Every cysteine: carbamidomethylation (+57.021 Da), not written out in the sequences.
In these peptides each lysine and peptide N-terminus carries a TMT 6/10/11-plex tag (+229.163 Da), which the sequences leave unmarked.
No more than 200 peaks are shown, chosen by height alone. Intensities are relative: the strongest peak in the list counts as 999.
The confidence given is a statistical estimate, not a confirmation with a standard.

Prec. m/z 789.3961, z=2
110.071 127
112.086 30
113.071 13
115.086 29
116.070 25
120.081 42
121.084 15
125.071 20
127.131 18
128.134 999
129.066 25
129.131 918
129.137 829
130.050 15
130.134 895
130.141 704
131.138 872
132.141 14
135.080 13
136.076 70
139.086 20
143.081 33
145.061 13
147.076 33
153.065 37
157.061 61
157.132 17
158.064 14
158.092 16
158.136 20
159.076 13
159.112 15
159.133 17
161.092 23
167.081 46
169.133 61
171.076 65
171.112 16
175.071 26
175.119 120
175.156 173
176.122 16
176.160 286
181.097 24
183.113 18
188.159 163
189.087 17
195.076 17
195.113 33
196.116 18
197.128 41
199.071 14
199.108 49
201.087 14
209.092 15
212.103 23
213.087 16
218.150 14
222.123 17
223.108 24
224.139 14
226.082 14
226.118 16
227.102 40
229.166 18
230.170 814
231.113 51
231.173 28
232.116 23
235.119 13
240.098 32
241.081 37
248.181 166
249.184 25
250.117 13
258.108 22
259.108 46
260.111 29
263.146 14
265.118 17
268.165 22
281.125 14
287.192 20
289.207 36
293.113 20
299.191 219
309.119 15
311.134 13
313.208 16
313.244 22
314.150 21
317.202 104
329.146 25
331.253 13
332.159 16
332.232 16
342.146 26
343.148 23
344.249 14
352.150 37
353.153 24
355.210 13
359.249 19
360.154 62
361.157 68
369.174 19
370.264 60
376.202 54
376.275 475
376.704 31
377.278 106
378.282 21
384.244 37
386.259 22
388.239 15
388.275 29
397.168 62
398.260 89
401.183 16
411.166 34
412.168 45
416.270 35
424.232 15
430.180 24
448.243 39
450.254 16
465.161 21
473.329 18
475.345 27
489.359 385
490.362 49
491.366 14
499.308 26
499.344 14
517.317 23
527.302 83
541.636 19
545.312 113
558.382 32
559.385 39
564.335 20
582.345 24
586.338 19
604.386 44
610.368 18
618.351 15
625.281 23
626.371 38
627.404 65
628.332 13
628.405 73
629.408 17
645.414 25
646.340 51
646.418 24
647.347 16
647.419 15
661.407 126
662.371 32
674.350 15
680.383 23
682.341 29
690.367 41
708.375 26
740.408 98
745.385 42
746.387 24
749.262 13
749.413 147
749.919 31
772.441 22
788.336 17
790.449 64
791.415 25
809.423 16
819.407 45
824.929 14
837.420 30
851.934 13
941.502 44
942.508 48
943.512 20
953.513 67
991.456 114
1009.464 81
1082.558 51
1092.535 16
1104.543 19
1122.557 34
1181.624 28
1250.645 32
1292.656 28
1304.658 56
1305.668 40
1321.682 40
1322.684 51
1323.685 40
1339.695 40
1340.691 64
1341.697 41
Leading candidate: S(+79.97)VEYEGDLK [0.99]
Modifications: phosphorylation on S1
Elemental formula: C61[13C]8H111N12[15N]2O25P
Theoretical neutral mass: 1576.7792 Da
Error: -1.0 ppm
Cleavages seen: 7 of 8
Stretches of unproven order: Y4-E5
Interpreted peaks:
- 127.13: reporter ion
- 128.13: reporter ion
- 129.13: reporter ion
- 129.14: reporter ion
- 130.13: reporter ion
- 130.14: reporter ion
- 131.14: reporter ion
- 132.14: reporter ion iso1
- 136.08: Imm-Y
- 230.17: intact tag
- 231.17: intact tag iso1
- 359.25: y1-NH3
- 369.17: a1
- 376.28: y1
- 377.28: y1 iso1
- 378.28: y1 iso2
- 397.17: b1
- 398.26: b2-H3PO4
- 465.16: YEGD internal
- 489.36: y2
- 490.36: y2 iso1
- 491.37: y2 iso2
- 527.30: b3-H3PO4
- 604.39: y3
- 625.28: b3
- 661.41: y4
- 690.37: b4-H3PO4
- 740.41: precursor-H3PO4(2+)
- 772.44: y5-H2O
- 819.41: b5-H3PO4
- 953.51: y6
- 991.46: b7-H3PO4
- 1082.56: y7
- 1104.54: b8-H3PO4
- 1181.62: y8

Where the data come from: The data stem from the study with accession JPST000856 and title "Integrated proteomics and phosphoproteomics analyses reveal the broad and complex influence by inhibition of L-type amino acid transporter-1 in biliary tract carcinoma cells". The sample material stems from Homo sapiens. Sample details: strain: KKU-213; material: biliary tract cancer cells; extract: IMAC phosphopeptide enrichment. Protease used: trypsin. Instrument used: Q Exactive.